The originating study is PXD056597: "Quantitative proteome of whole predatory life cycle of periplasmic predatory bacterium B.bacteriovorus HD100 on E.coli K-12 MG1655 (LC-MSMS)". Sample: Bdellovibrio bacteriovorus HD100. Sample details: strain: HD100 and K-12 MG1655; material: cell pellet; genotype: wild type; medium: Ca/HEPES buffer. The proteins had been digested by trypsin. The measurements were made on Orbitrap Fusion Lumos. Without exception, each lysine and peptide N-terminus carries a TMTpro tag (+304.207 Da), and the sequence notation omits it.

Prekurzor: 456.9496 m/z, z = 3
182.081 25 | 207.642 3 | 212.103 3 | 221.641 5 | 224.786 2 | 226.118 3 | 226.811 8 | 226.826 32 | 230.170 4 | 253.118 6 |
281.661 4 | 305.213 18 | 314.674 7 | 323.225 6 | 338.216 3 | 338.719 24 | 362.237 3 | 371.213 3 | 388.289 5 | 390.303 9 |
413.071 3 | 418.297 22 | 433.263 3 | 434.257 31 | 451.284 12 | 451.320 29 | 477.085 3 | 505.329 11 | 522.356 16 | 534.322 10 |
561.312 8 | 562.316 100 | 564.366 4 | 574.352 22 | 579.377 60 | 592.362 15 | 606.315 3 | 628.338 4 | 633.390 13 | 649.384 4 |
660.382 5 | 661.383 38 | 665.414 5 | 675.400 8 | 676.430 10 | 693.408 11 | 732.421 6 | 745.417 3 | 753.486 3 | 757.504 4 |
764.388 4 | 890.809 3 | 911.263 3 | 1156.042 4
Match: ISSTPGAK
Certainty: confident
PTMs: only the fixed ones; Theoretical neutral mass: 1367.8270 Da; Precursor error: +0.0 ppm; Explained intensity: 41%; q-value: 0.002; Protein: Putative carboxypeptidase (ycjI, Q6MHN2)
Peak annotations:
- y3, 579.377
- y1, 451.320
- y4 2+, 338.719
- b1, 418.297
- b3-H2O, 574.352
- intact tag, 305.213
- y2, 522.356
- b3, 592.362
- b4, 693.408
- b2, 505.329
- y4, 676.430
- a1, 390.303
- b4-H2O, 675.400
- a4, 665.414
- a3, 564.366
- internal-PGA, 226.118